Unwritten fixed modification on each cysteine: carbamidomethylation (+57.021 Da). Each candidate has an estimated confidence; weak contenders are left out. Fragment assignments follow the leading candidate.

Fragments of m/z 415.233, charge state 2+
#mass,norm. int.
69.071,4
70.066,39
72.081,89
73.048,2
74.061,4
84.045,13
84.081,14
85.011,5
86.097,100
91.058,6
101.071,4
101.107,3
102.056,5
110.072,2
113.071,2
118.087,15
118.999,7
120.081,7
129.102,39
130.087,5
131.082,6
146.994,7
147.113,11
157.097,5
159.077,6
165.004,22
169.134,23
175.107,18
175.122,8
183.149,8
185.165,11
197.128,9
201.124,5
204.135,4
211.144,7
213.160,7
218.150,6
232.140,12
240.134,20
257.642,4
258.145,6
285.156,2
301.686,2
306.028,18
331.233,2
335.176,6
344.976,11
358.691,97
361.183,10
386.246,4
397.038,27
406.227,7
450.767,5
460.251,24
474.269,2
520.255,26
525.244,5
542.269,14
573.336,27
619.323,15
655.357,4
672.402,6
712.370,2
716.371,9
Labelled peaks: 86.097 imm L/I, 358.691 y7²⁺, 72.081 imm V, 70.066 imm P, 129.102 y1-H2O, 520.255 y5, 169.134 internal-PV-CO, 619.323 y6, 84.081 imm K-NH3, 84.045 imm Q-NH3, 147.113 y1, 197.128 internal-PV, 716.371 y7, 183.149 a2, 211.144 b2, 406.227 parent-H2O²⁺, 335.176 y3, 157.097 internal-VG, 130.087 y1-NH3, 101.071 imm Q, 204.135 y2, 101.107 imm K, 285.156 internal-VGQ
Possible peptides:
  IPVGQMGK - firm
Mods: none
Monoisotopic mass: 828.4528 Da
Explained intensity: 60%
Cleavages seen: 6 of 7
Species: Pseudomonas aeruginosa
Measured neutral mass: 828.451 Da
Further peaks fit a co-eluting peptide: GTVLVEGR, 2+, precursor 415.74. Ions: 159.077 b2, 232.140 y2, 258.145 b3, 361.183 y3, 460.251 y4, 573.336 y5, 672.402 y6

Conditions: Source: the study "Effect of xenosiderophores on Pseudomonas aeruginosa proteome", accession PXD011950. Origin (species): Pseudomonas aeruginosa PAO1. Sample conditions: strain: PAO1; material: cell lysate; medium: iron-starvation medium. Protease for the digest: trypsin. Mass spectrometer used: Q Exactive.